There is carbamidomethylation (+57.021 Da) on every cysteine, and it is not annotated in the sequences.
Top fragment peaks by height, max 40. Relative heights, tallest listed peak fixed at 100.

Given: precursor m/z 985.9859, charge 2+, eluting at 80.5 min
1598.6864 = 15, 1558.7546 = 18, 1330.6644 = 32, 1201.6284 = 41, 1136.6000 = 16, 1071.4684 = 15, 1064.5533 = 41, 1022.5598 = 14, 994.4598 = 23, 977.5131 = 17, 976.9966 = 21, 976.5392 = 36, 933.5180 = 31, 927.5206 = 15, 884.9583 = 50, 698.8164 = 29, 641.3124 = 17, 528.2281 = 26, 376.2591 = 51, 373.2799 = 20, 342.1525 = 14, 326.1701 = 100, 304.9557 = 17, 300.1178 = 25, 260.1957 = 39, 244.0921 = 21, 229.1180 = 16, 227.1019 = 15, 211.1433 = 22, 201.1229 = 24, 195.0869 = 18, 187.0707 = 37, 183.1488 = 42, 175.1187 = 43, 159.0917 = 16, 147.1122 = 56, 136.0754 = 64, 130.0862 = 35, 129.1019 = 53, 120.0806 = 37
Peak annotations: 147.1122 [y1 +K], 260.1957 [y2 +L], 373.2799 [y3 +L], 933.5180 [y9], 1064.5533 [y10 +M], 1201.6284 [y11 +H], 1330.6644 [y12 +E], 884.9583 [y16(2+)], 300.1178 [b3 +SDP], 528.2281 [b5 +ID], 641.3124 [b6 +I], 1598.6864 [b15], 129.1019 [y1-18], 130.0862 [y1-17], 326.1701 [internal DPI]
Proposed sequence: SDPIDIEHMSSGLTDLLK
Estimated confidence: firm
Modifications: none
Elemental formula: C84H139N21O31S
Precursor error: -4.8 ppm
From protein: Sec1 family domain-containing protein 2 (Scfd2, Q8BTY8)
Organism: Mus musculus
Precursor neutral mass: 1969.957 Da
Order taken from the database: S1-D2, I4-D5, S10-D15

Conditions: The biological source of the sample is Mus musculus. The proteins had been digested by trypsin. The peptide ions were fragmented by HCD; the mass spectrometer was Q Exactive HF.